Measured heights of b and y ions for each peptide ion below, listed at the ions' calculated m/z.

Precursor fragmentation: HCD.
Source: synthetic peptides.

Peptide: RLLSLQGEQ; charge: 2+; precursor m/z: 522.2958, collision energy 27
- 147.076; 84 <y1>
- 270.192; 3 <b2>
- 276.119; 4 <y2>
- 292.200; 1 <b5²⁺>
- 333.140; 12 <y3>
- 356.229; 5 <b6²⁺>
- 383.277; 18 <b3>
- 384.740; 7 <b7²⁺>
- 449.261; 2 <b8²⁺>
- 461.199; 8 <y4>
- 470.309; 9 <b4>
- 574.283; 3 <y5>
- 583.393; 31 <b5>
- 661.315; 3 <y6>
- 711.451; 70 <b6>
- 768.473; 31 <b7>
- 774.399; 1 <y7>
- 897.515; 100 <b8>

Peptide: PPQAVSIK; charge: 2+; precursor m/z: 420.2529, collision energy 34
- 147.113; 100 <y1>
- 195.113; 12 <b2>
- 260.197; 7 <y2>
- 323.171; 7 <b3>
- 347.229; 15 <y3>
- 371.727; 80 <y7²⁺>
- 394.208; 19 <b4>
- 493.277; 15 <b5>
- 517.334; 24 <y5>
- 580.309; 36 <b6>
- 645.393; 17 <y6>
- 742.446; 62 <y7>

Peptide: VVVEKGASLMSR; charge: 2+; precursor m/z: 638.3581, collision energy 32
- 175.119; 35 <y1>
- 199.144; 90 <b2>
- 298.213; 22 <b3>
- 425.234; 11 <y8²⁺>
- 427.255; 9 <b4>
- 506.276; 8 <y4>
- 539.290; 16 <y10²⁺>
- 593.308; 9 <y5>
- 664.345; 10 <y6>
- 721.366; 100 <y7>
- 849.461; 38 <y8>
- 978.504; 24 <y9>
- 1077.572; 11 <y10>

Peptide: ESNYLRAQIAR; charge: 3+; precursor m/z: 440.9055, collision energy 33
- 175.119; 41 <y1>
- 217.082; 4 <b2>
- 246.156; 7 <y2>
- 357.722; 50 <y6²⁺>
- 359.240; 13 <y3>
- 414.264; 100 <y7²⁺>
- 487.299; 6 <y4>
- 495.796; 46 <y8²⁺>
- 552.817; 49 <y9²⁺>
- 596.333; 30 <y10²⁺>

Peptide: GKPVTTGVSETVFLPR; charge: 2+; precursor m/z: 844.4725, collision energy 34
- 175.119; 9 <y1>
- 186.124; 22 <b2>
- 272.172; 27 <y2>
- 283.176; 7 <b3>
- 382.245; 6 <b4>
- 385.256; 12 <y3>
- 483.293; 3 <b5>
- 532.324; 14 <y4>
- 584.340; 1 <b6>
- 631.393; 8 <y5>
- 641.362; 1 <b7>
- 732.440; 24 <y6>
- 740.430; 1 <b8>
- 751.914; 10 <y14²⁺>
- 815.962; 1 <y15²⁺>
- 827.462; 1 <b9>
- 861.483; 15 <y7>
- 948.515; 70 <y8>
- 1047.583; 21 <y9>
- 1104.605; 61 <y10>
- 1205.652; 62 <y11>
- 1306.700; 100 <y12>
- 1405.769; 22 <y13>
- 1502.821; 28 <y14>

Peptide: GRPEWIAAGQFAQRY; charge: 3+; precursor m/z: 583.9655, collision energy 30
- 182.081; 23 <y1>
- 214.130; 7 <b2>
- 233.624; 1 <y3²⁺>
- 269.143; 3 <y4²⁺>
- 311.183; 1 <b3>
- 313.656; 13 <b5²⁺>
- 338.182; 26 <y2>
- 342.677; 13 <y5²⁺>
- 370.198; 27 <b6²⁺>
- 405.716; 64 <b7²⁺>
- 406.706; 8 <y6²⁺>
- 435.217; 3 <y7²⁺>
- 440.225; 17 <b4>
- 441.235; 34 <b8²⁺>
- 466.241; 43 <y3>
- 469.746; 10 <b9²⁺>
- 470.735; 4 <y8²⁺>
- 506.254; 3 <y9²⁺>
- 533.775; 7 <b10²⁺>
- 537.278; 99 <y4>
- 562.796; 1 <y10²⁺>
- 607.309; 10 <b11²⁺>
- 626.305; 70 <b5>
- 642.828; 1 <b12²⁺>
- 684.346; 100 <y5>
- 706.857; 1 <b13²⁺>
- 720.357; 1 <y12²⁺>
- 739.389; 50 <b6>
- 784.908; 7 <b14²⁺>
- 810.426; 55 <b7>
- 812.405; 25 <y6>
- 869.426; 62 <y7>
- 881.463; 25 <b8>
- 938.484; 15 <b9>
- 940.464; 35 <y8>
- 1011.501; 27 <y9>
- 1066.543; 17 <b10>
- 1124.585; 1 <y10>
- 1213.611; 1 <b11>

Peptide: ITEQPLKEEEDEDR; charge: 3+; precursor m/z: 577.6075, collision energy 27
- 175.119; 4 <y1>
- 215.139; 20 <b2>
- 267.611; 1 <y4²⁺>
- 290.146; 4 <y2>
- 332.133; 1 <y5²⁺>
- 344.182; 2 <b3>
- 419.188; 5 <y3>
- 461.175; 1 <y7²⁺>
- 470.261; 1 <b8²⁺>
- 472.240; 4 <b4>
- 525.223; 8 <y8²⁺>
- 534.215; 6 <y4>
- 534.782; 1 <b9²⁺>
- 569.293; 1 <b5>
- 581.765; 3 <y9²⁺>
- 599.304; 1 <b10²⁺>
- 630.291; 81 <y10²⁺>
- 656.817; 1 <b11²⁺>
- 663.258; 7 <y5>
- 682.377; 1 <b6>
- 694.320; 10 <y11²⁺>
- 758.842; 68 <y12²⁺>
- 778.852; 1 <b13²⁺>
- 792.301; 5 <y6>
- 809.366; 100 <y13²⁺>
- 921.343; 8 <y7>
- 939.515; 1 <b8>
- 1049.438; 4 <y8>
- 1068.557; 1 <b9>
- 1162.522; 1 <y9>
- 1259.575; 6 <y10>

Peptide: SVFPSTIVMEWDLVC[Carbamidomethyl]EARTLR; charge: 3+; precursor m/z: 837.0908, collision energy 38
- 175.119; 42 <y1>
- 187.108; 55 <b2>
- 288.203; 6 <y2>
- 334.176; 5 <b3>
- 389.251; 10 <y3>
- 559.311; 76 <y9²⁺>
- 616.389; 12 <y5>
- 709.864; 36 <y11²⁺>
- 774.385; 23 <y12²⁺>
- 839.906; 64 <y13²⁺>
- 889.440; 100 <y14²⁺>
- 905.462; 6 <y7>
- 945.982; 30 <y15²⁺>
- 962.502; 5 <b9>
- 996.506; 24 <y16²⁺>
- 1040.022; 62 <y17²⁺>
- 1088.548; 94 <y18²⁺>
- 1117.615; 14 <y9>
- 1162.082; 7 <y19²⁺>

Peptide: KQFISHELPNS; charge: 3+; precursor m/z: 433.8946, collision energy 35
- 106.050; 31 <y1>
- 220.093; 2 <y2>
- 257.161; 4 <b2>
- 317.146; 1 <y3>
- 371.206; 33 <b6²⁺>
- 404.229; 5 <b3>
- 435.727; 100 <b7²⁺>
- 492.269; 28 <b8²⁺>
- 517.313; 5 <b4>
- 540.795; 3 <b9²⁺>
- 604.345; 10 <b5>
- 741.404; 12 <b6>
- 870.447; 12 <b7>
- 983.531; 6 <b8>

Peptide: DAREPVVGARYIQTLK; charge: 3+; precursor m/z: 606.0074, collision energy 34
- 147.113; 100 <y1>
- 187.071; 10 <b2>
- 236.611; 1 <b4²⁺>
- 260.197; 35 <y2>
- 285.138; 12 <b5²⁺>
- 334.672; 6 <b6²⁺>
- 343.172; 8 <b3>
- 361.245; 10 <y3>
- 384.206; 4 <b7²⁺>
- 412.717; 1 <b8²⁺>
- 448.235; 1 <b9²⁺>
- 472.215; 16 <b4>
- 489.303; 3 <y4>
- 525.309; 3 <y9²⁺>
- 526.286; 12 <b10²⁺>
- 569.268; 8 <b5>
- 574.843; 2 <y10²⁺>
- 602.387; 1 <y5>
- 607.817; 16 <b11²⁺>
- 624.377; 1 <y11²⁺>
- 664.359; 41 <b12²⁺>
- 668.336; 31 <b6>
- 672.904; 16 <y12²⁺>
- 728.389; 56 <b13²⁺>
- 737.425; 6 <y13²⁺>
- 767.405; 4 <b7>
- 778.913; 68 <b14²⁺>
- 824.426; 2 <b8>
- 835.455; 29 <b15²⁺>
- 895.463; 1 <b9>
- 1049.610; 2 <y9>
- 1148.679; 1 <y10>

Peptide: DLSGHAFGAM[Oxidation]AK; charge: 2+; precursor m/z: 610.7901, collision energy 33
- 147.113; 42 <y1>
- 218.150; 41 <y2>
- 229.118; 48 <b2>
- 316.150; 10 <b3>
- 365.185; 17 <y3>
- 373.172; 4 <b4>
- 424.708; 63 <y8²⁺>
- 428.701; 3 <b9²⁺>
- 436.222; 9 <y4>
- 453.219; 27 <y9²⁺>
- 493.244; 39 <y5>
- 496.735; 66 <y10²⁺>
- 510.231; 55 <b5>
- 553.277; 44 <y11²⁺>
- 581.268; 59 <b6>
- 640.312; 71 <y6>
- 711.349; 100 <y7>
- 728.336; 24 <b7>
- 785.358; 18 <b8>
- 848.408; 17 <y8>
- 856.395; 51 <b9>
- 905.430; 22 <y9>
- 992.462; 36 <y10>
- 1003.430; 21 <b10>
- 1074.467; 7 <b11>

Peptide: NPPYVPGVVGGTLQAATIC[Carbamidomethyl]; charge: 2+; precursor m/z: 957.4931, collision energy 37
- 179.048; 100 <y1>
- 212.103; 17 <b2>
- 292.133; 50 <y2>
- 309.156; 17 <b3>
- 393.180; 4 <y3>
- 472.219; 23 <b4>
- 571.287; 54 <b5>
- 725.362; 6 <b7>
- 824.430; 29 <b8>
- 923.499; 21 <b9>
- 980.520; 3 <b10>
- 1037.542; 6 <b11>
- 1138.589; 14 <b12>
- 1251.673; 4 <b13>
- 1379.732; 2 <b14>

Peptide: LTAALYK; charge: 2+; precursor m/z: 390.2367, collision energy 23
- 147.113; 32 <y1>
- 215.139; 32 <b2>
- 310.176; 9 <y2>
- 333.695; 4 <y6²⁺>
- 423.260; 5 <y3>
- 494.297; 12 <y4>
- 565.334; 100 <y5>
- 666.382; 66 <y6>

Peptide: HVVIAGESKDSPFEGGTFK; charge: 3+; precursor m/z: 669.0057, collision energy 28
- 147.113; 16 <y1>
- 237.135; 56 <b2>
- 294.181; 6 <y2>
- 336.203; 14 <b3>
- 441.721; 7 <y8²⁺>
- 449.287; 7 <b4>
- 509.272; 10 <y5>
- 518.775; 20 <b10²⁺>
- 520.324; 7 <b5>
- 562.291; 20 <b11²⁺>
- 606.798; 5 <y11²⁺>
- 638.314; 7 <y6>
- 650.314; 26 <y12²⁺>
- 706.388; 15 <b7>
- 743.346; 18 <y14²⁺>
- 778.865; 23 <y15²⁺>
- 785.383; 8 <y7>
- 793.420; 7 <b8>
- 835.407; 34 <y16²⁺>
- 882.436; 36 <y8>
- 884.941; 100 <y17²⁺>
- 934.475; 26 <y18²⁺>
- 969.468; 25 <y9>
- 1084.495; 27 <y10>